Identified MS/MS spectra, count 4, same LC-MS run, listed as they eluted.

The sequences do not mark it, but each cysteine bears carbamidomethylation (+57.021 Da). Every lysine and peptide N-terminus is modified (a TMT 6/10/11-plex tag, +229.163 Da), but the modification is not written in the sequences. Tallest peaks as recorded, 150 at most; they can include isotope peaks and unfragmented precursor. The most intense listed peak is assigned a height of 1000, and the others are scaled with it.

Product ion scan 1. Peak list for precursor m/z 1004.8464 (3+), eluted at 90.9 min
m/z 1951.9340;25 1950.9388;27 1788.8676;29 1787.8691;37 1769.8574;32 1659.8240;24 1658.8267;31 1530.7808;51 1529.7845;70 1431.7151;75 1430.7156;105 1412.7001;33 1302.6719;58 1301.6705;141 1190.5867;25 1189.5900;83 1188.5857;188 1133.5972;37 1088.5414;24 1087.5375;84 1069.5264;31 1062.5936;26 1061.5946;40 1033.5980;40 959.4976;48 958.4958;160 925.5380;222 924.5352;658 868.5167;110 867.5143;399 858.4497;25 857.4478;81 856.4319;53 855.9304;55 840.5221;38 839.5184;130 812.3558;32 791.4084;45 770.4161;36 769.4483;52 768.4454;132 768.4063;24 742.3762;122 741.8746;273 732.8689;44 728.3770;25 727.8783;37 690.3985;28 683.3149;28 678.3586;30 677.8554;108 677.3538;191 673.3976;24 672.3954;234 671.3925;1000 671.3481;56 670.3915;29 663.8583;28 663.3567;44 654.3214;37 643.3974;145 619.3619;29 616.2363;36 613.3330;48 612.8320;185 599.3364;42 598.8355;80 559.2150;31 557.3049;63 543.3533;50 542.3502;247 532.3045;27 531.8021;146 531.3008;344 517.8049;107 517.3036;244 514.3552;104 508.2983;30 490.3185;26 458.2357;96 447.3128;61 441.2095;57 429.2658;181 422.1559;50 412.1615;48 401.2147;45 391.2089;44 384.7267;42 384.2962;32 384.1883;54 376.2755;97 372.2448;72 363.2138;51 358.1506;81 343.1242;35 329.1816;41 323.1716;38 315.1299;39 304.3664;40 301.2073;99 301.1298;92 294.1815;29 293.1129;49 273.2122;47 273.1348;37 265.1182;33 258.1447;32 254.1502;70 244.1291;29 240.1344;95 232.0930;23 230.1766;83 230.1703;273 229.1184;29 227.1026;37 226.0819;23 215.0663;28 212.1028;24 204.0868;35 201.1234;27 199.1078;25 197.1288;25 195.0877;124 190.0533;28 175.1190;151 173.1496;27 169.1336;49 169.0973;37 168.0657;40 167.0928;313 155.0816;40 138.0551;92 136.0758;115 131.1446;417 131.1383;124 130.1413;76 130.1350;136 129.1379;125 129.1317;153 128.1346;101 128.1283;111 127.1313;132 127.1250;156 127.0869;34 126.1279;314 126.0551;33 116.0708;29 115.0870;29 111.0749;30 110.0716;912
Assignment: AAGLEPVGHYEEVELTETSVNVGPER picked at isotope +1
How sure: very high, 99%
Fragment annotation: 110.0716 is immonium H; 111.0749 is immonium H M+1; 126.1279 is reporter ion; 127.0869 is internal GP-CO; 127.1250 is reporter ion; 127.1313 is reporter ion; 128.1283 is reporter ion; 128.1346 is reporter ion; 129.1317 is reporter ion; 129.1379 is reporter ion; 130.1350 is reporter ion; 130.1413 is reporter ion; 131.1383 is reporter ion; 131.1446 is reporter ion; 136.0758 is immonium Y; 155.0816 is internal GP; 167.0928 is internal GH-CO; 169.1336 is internal PV-CO; 175.1190 is y1; 195.0877 is internal GH; 197.1288 is internal PV; 199.1078 is internal EP-CO; 201.1234 is internal EV-CO; 227.1026 is internal EP; 229.1184 is internal EV; 230.1703 is cleaved tag; 254.1502 is internal PVG; 265.1182 is internal YE-CO; 273.1348 is internal HY-CO; 273.2122 is a1; 293.1129 is internal YE; 301.1298 is internal HY; 301.2073 is b1; 358.1506 is internal GHY; 372.2448 is b2; 384.1883 is y3-NH3; 391.2089 is internal PVGH; 401.2147 is y3; 422.1559 is internal YEE; 429.2658 is b3; 441.2095 is y4-NH3; 458.2357 is y4; 514.3552 is a4; 531.3008 is b9²⁺; 531.8021 is b9²⁺ M+1; 532.3045 is b9²⁺ M+2; 542.3502 is b4; 543.3533 is b4 M+1; 557.3049 is y5; 559.2150 is internal HYEE; 612.8320 is b10²⁺; 613.3330 is b10²⁺ M+1; 643.3974 is a5; 654.3214 is y6-NH3; 671.3481 is y6; 671.3925 is b5; 672.3954 is b5 M+1; 673.3976 is b5 M+2; 677.3538 is b11²⁺; 677.8554 is b11²⁺ M+1; 678.3586 is b11²⁺ M+2; 683.3149 is internal PVGHYE; 732.8689 is b12-H2O²⁺; 741.8746 is b12²⁺; 742.3762 is b12²⁺ M+1; 768.4454 is b6; 769.4483 is b6 M+1; 770.4161 is y7; 791.4084 is b13²⁺; 839.5184 is a7; 840.5221 is a7 M+1; 855.9304 is b14²⁺; 856.4319 is b14²⁺ M+1; 857.4478 is y8; 858.4497 is y8 M+1; 867.5143 is b7; 868.5167 is b7 M+1; 924.5352 is b8; 925.5380 is b8 M+1; 958.4958 is y9; 959.4976 is y9 M+1; 1033.5980 is a9; 1061.5946 is b9; 1062.5936 is b9 M+1; 1069.5264 is y10-H2O; 1087.5375 is y10; 1088.5414 is y10 M+1; 1188.5857 is y11; 1189.5900 is y11 M+1; 1190.5867 is y11 M+2; 1301.6705 is y12; 1302.6719 is y12 M+1; 1412.7001 is y13-H2O; 1430.7156 is y13; 1431.7151 is y13 M+1; 1529.7845 is y14; 1530.7808 is y14 M+1; 1658.8267 is y15; 1659.8240 is y15 M+1; 1769.8574 is y16-H2O; 1787.8691 is y16; 1788.8676 is y16 M+1; 1950.9388 is y17; 1951.9340 is y17 M+1

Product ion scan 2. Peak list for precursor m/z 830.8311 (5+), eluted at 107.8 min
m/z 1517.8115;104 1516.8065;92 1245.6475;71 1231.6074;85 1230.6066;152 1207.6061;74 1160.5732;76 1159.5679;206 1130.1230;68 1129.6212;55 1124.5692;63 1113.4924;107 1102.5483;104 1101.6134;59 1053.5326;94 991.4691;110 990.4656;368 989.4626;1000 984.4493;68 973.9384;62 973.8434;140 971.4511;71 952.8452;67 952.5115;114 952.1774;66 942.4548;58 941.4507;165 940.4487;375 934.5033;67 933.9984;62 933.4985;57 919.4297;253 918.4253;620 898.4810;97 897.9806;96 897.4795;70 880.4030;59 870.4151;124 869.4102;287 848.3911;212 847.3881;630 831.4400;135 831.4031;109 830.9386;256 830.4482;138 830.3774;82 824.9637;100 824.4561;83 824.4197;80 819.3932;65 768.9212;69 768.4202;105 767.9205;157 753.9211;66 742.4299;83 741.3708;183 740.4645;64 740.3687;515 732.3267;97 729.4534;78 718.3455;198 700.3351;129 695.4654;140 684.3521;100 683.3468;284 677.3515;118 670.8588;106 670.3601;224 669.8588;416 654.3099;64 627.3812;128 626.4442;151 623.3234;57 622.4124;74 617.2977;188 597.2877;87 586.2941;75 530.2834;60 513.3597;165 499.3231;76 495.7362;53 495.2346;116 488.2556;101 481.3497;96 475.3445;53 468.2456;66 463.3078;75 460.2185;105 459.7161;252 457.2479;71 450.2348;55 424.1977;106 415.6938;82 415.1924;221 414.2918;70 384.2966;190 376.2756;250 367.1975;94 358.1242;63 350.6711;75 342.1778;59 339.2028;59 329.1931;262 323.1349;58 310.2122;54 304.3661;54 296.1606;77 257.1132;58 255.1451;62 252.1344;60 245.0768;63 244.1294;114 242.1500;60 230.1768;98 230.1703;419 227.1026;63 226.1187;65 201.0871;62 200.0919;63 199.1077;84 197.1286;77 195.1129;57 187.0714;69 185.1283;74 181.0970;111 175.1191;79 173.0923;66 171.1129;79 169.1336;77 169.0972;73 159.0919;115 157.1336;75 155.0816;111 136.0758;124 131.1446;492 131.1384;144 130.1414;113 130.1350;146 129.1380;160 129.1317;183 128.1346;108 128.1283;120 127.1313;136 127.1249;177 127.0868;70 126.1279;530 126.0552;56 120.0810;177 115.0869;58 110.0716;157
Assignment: EEETEAAIGAPPTATEGPETKPVLM(ox)ALAEGPGAEGPR picked at isotope +2
How sure: high, 95%
Fragment annotation: 126.1279 is reporter ion; 127.0868 is internal GP-CO; 127.1249 is reporter ion; 127.1313 is reporter ion; 128.1283 is reporter ion; 128.1346 is reporter ion; 129.1317 is reporter ion; 129.1380 is reporter ion; 130.1350 is reporter ion; 130.1414 is reporter ion; 131.1384 is reporter ion; 131.1446 is reporter ion; 155.0816 is internal GP; 157.1336 is internal AI-CO; 169.0972 is internal AP; 169.1336 is internal PV-CO; 171.1129 is internal IG; 173.0923 is internal TA; 175.1191 is y1; 181.0970 is internal PT-H2O; 185.1283 is internal AI; 187.0714 is internal EG; 195.1129 is internal PP; 197.1286 is internal PV; 199.1077 is internal PT; 201.0871 is internal EA; 226.1187 is internal GAP; 227.1026 is internal PE; 230.1703 is cleaved tag; 242.1500 is internal AIG; 255.1451 is y2-NH3; 296.1606 is internal PPT; 310.2122 is internal PVL; 329.1931 is y3; 339.2028 is internal IGAP; 342.1778 is y7²⁺; 367.1975 is internal APPT; 457.2479 is internal PVLM(ox); 468.2456 is internal PPTAT; 488.2556 is b2; 586.2941 is y6; 597.2877 is internal PPTATE; 617.2977 is b3; 683.3468 is y7; 684.3521 is y7 M+1; 700.3351 is b4-H2O; 718.3455 is b4; 740.3687 is y8; 741.3708 is y8 M+1; 819.3932 is a5; 847.3881 is b5; 848.3911 is b5 M+1; 869.4102 is y9; 870.4151 is y9 M+1; 918.4253 is b6; 919.4297 is b6 M+1; 940.4487 is y10; 941.4507 is y10 M+1; 942.4548 is y10 M+2; 971.4511 is b7-H2O; 989.4626 is b7; 990.4656 is b7 M+1; 991.4691 is b7 M+2; 1053.5326 is y11; 1102.5483 is b8; 1124.5692 is y12; 1159.5679 is b9; 1160.5732 is b9 M+1; 1207.6061 is y13-CH4SO; 1230.6066 is b10; 1231.6074 is b10 M+1; 1516.8065 is y16-CH4SO; 1517.8115 is y16-CH4SO M+1

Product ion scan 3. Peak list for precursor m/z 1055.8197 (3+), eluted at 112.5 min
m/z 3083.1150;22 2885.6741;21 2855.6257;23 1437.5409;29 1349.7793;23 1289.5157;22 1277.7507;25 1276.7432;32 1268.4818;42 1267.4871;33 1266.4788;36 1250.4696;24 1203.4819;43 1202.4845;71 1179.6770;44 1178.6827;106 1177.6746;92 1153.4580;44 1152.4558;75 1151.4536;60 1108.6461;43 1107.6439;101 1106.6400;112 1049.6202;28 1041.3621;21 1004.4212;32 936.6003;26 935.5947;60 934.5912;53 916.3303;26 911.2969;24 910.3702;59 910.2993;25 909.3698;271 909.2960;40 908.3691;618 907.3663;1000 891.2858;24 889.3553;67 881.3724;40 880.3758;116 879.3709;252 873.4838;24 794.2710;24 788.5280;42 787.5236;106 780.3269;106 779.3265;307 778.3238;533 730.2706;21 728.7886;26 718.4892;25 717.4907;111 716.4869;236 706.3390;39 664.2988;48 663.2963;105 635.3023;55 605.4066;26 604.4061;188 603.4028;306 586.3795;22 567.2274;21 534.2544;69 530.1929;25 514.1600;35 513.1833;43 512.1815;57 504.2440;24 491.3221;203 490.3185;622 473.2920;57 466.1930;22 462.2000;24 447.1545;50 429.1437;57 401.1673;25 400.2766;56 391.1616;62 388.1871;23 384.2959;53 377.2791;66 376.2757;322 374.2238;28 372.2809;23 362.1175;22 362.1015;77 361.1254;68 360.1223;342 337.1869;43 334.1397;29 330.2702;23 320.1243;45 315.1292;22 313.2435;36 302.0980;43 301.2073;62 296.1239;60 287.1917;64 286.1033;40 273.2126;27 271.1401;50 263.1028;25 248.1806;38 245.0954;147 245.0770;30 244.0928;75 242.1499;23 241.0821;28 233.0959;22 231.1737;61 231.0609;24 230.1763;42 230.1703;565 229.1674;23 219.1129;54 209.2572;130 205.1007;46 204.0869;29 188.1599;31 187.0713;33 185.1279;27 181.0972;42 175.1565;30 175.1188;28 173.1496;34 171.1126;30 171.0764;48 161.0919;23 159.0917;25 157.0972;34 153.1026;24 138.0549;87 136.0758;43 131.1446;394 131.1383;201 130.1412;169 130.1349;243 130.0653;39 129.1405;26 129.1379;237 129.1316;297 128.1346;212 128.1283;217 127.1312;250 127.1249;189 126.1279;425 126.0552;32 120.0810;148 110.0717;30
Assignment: GSCEDEPM(ox)DSTMDDAVAGDFALINK picked at isotope +3
How sure: very high, 98%
Fragment annotation: 120.0810 is immonium F; 126.1279 is reporter ion; 127.1249 is reporter ion; 127.1312 is reporter ion; 128.1283 is reporter ion; 128.1346 is reporter ion; 129.1316 is reporter ion; 129.1379 is reporter ion; 129.1405 is reporter ion; 130.1349 is reporter ion; 130.1412 is reporter ion; 131.1383 is reporter ion; 131.1446 is reporter ion; 171.1126 is internal AV; 185.1279 is internal AL; 187.0713 is internal DA; 205.1007 is internal TM-CO; 219.1129 is internal FA; 230.1703 is cleaved tag; 231.0609 is internal DD; 231.1737 is cleaved tag M+1; 233.0959 is internal TM; 242.1499 is internal AVA; 244.0928 is internal AGD; 245.0770 is internal ED; 245.0954 is internal PM(ox); 263.1028 is internal DF; 287.1917 is b1; 302.0980 is internal DDA; 320.1243 is internal GDF; 334.1397 is internal DFA; 360.1223 is internal PM(ox)D; 361.1254 is internal PM(ox)D M+1; 362.1015 is internal MDD; 374.2238 is b2; 376.2757 is y1; 377.2791 is y1 M+1; 391.1616 is internal AGDF; 401.1673 is internal DDAV; 447.1545 is internal PM(ox)DS; 473.2920 is y2-NH3; 490.3185 is y2; 491.3221 is y2 M+1; 534.2544 is b3; 586.3795 is y3-NH3; 603.4028 is y3; 604.4061 is y3 M+1; 605.4066 is y3 M+2; 635.3023 is a4; 663.2963 is b4; 664.2988 is b4 M+1; 716.4869 is y4; 717.4907 is y4 M+1; 718.4892 is y4 M+2; 778.3238 is b5; 779.3265 is b5 M+1; 780.3269 is b5 M+2; 787.5236 is y5; 788.5280 is y5 M+1; 879.3709 is a6; 880.3758 is a6 M+1; 881.3724 is a6 M+2; 889.3553 is b6-H2O; 907.3663 is b6; 908.3691 is b6 M+1; 909.3698 is b6 M+2; 910.3702 is b6 M+3; 934.5912 is y6; 935.5947 is y6 M+1; 936.6003 is y6 M+2; 1004.4212 is b7; 1049.6202 is y7; 1106.6400 is y8; 1107.6439 is y8 M+1; 1108.6461 is y8 M+2; 1151.4536 is b8; 1152.4558 is b8 M+1; 1153.4580 is b8 M+2; 1177.6746 is y9; 1178.6827 is y9 M+1; 1179.6770 is y9 M+2; 1202.4845 is b9-CH4SO; 1203.4819 is b9-CH4SO M+1; 1266.4788 is b9; 1267.4871 is b9 M+1; 1268.4818 is b9 M+2; 1276.7432 is y10; 1277.7507 is y10 M+1; 1289.5157 is b10-CH4SO

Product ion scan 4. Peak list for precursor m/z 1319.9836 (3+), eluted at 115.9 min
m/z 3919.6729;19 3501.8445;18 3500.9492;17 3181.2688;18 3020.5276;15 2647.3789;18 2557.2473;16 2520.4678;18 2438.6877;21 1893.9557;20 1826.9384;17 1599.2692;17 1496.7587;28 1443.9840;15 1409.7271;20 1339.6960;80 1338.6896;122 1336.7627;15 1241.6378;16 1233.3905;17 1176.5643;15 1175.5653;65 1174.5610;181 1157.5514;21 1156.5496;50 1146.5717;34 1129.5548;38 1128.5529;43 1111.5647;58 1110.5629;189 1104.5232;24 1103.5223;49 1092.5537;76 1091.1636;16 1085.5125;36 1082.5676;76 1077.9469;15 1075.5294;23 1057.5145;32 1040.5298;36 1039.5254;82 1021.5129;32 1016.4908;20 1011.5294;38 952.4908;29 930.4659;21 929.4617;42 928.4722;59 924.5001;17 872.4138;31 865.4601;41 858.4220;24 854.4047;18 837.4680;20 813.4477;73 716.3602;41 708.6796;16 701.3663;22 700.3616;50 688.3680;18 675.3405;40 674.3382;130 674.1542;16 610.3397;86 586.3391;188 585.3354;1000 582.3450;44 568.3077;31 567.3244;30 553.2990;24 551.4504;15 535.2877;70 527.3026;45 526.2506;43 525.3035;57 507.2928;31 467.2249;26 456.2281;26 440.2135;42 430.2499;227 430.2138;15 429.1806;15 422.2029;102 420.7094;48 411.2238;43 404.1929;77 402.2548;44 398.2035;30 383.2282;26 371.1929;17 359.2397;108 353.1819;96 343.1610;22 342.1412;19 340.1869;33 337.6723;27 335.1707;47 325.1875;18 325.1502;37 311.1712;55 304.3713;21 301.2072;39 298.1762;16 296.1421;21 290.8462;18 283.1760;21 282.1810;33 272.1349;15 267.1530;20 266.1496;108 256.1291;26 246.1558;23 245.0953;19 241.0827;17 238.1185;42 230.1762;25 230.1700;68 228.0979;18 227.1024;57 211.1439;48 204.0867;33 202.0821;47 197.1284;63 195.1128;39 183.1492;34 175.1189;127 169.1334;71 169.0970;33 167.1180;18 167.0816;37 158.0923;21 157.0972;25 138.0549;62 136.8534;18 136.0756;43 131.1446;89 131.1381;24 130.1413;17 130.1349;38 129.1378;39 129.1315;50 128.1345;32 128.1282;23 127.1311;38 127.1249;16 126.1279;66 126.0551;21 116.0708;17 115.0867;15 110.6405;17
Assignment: AEPM(ox)PSASSAPPASSLYSSPVNSSAPLAEDIDPELAR picked at isotope +1
How sure: very high, 99%
Fragment annotation: 126.1279 is reporter ion; 127.1249 is reporter ion; 127.1311 is reporter ion; 128.1282 is reporter ion; 128.1345 is reporter ion; 129.1315 is reporter ion; 129.1378 is reporter ion; 130.1349 is reporter ion; 130.1413 is reporter ion; 131.1381 is reporter ion; 131.1446 is reporter ion; 136.0756 is immonium Y; 158.0923 is y1-NH3; 167.1180 is internal PP-CO; 169.0970 is internal AP; 169.1334 is internal PV-CO; 175.1189 is y1; 183.1492 is internal PL-CO; 195.1128 is internal PP; 197.1284 is internal PV; 202.0821 is internal NS; 211.1439 is internal PL; 227.1024 is internal EP; 230.1700 is cleaved tag; 238.1185 is internal PSA-H2O; 245.0953 is internal PM(ox); 246.1558 is y2; 256.1291 is internal PSA; 266.1496 is internal APP; 267.1530 is internal APP M+1; 282.1810 is internal APL; 301.2072 is b1; 311.1712 is internal PVN; 340.1869 is internal PEL; 343.1610 is internal PSAS; 353.1819 is internal SAPP; 359.2397 is y3; 371.1929 is internal SSPV; 398.2035 is internal SPVN; 402.2548 is a2; 411.2238 is internal PLAE; 429.1806 is internal PM(ox)PS; 430.2499 is b2; 440.2135 is internal PPASS; 456.2281 is y8-NH3²⁺; 526.2506 is internal PLAED; 527.3026 is b3; 553.2990 is internal PPASSL; 567.3244 is y5-H2O; 568.3077 is y5-NH3; 585.3354 is y5; 586.3391 is y5 M+1; 610.3397 is b4-CH4SO; 674.3382 is b4; 675.3405 is b4 M+1; 700.3616 is y6; 701.3663 is y6 M+1; 813.4477 is y7; 858.4220 is b6; 865.4601 is b7-CH4SO; 928.4722 is y8; 929.4617 is b7; 930.4659 is b7 M+1; 952.4908 is b8-CH4SO; 1016.4908 is b8; 1039.5254 is b9-CH4SO; 1040.5298 is b9-CH4SO M+1; 1057.5145 is y9; 1075.5294 is a9; 1085.5125 is b9-H2O; 1103.5223 is b9; 1104.5232 is b9 M+1; 1110.5629 is b10-CH4SO; 1111.5647 is b10-CH4SO M+1; 1128.5529 is y10; 1129.5548 is y10 M+1; 1146.5717 is a10; 1156.5496 is b10-H2O; 1157.5514 is b10-H2O M+1; 1174.5610 is b10; 1175.5653 is b10 M+1; 1176.5643 is y35³⁺; 1241.6378 is y11; 1338.6896 is y12; 1339.6960 is y12 M+1; 1409.7271 is y13; 1496.7587 is y14; 1893.9557 is y18

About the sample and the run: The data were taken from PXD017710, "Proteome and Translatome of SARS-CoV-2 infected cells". Source organism: Homo sapiens. Human cells were infected with SARS-CoV-2 and their proteome and translatome were profiled at 2, 6, 10 and 24 hours after infection. Samples were multiplexed with TMT labelling, with a bridge channel of control sample, and the pooled multiplex was fractionated by high-pH reversed-phase chromatography. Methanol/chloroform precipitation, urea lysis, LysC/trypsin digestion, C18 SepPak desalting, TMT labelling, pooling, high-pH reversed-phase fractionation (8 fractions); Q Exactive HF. The protease used was trypsin. MS/MS on Q Exactive HF, fragmentation by HCD.